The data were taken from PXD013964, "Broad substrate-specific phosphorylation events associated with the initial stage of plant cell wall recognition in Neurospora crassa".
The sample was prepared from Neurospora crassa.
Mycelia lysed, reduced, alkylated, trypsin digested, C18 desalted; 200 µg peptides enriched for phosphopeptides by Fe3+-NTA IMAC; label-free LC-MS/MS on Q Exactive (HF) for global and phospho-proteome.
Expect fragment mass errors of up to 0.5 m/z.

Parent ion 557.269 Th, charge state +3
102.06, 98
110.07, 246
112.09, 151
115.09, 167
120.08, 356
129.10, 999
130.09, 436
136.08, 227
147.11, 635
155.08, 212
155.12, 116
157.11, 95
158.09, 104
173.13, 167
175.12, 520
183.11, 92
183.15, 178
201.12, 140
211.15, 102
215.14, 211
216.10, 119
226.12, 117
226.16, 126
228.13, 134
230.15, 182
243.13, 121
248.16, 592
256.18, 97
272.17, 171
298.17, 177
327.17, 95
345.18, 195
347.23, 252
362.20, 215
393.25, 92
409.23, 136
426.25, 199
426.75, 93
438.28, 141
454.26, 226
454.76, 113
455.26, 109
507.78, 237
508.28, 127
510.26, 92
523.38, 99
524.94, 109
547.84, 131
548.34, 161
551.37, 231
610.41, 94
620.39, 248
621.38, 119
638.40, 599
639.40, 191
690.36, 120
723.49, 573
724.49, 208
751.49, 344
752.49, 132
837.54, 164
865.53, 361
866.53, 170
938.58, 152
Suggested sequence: no confident match
Measured neutral mass: 1668.785 Da